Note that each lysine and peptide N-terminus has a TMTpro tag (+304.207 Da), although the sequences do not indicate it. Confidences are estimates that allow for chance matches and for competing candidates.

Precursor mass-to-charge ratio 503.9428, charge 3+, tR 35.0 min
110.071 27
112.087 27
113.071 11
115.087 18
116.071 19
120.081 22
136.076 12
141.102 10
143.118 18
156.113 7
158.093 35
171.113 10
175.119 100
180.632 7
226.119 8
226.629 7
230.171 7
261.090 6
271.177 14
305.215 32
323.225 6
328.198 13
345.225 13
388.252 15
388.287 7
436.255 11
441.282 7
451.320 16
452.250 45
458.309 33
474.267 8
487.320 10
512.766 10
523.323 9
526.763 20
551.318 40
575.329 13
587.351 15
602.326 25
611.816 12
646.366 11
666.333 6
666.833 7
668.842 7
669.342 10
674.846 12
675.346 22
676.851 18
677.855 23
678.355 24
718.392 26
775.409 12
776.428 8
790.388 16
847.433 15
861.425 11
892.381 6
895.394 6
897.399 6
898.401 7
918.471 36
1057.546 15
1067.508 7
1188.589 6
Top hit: MRAEMELGLR [near certain, 99%]
Modified residues: only the fixed ones
Chemical formula: C57[13C]7H113N17[15N]2O18S2
Error: -4.1 ppm
Explained intensity: 44%
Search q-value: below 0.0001
Neutral mass: 1508.807 Da
Explained peaks: 175.12 [y1] | 345.23 [y3] | 458.31 [y4] | 587.35 [y5] | 718.39 [y6] | 847.43 [y7] | 918.47 [y8] | 436.26 [b1] | 526.76 [b6²⁺] | 611.82 [b8²⁺] | 158.09 [y1-NH3] | 271.18 [y2-NH3] | 328.20 [y3-NH3] | 441.28 [y4-NH3] | 1057.55 [y9-NH3] | 575.33 [b2-NH3] | 646.37 [b3-NH3] | 775.41 [b4-NH3] | 112.09 [immonium R-NH3] | 305.22 [whole tag]

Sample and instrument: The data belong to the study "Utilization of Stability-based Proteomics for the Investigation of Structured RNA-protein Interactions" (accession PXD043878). Sample source (organism): Homo sapiens. Experimental condition: strain: LNCaP; material: nuclear lysate. Proteins were digested with trypsin. Instrument used: Orbitrap Exploris 480. Fragmentation used: HCD.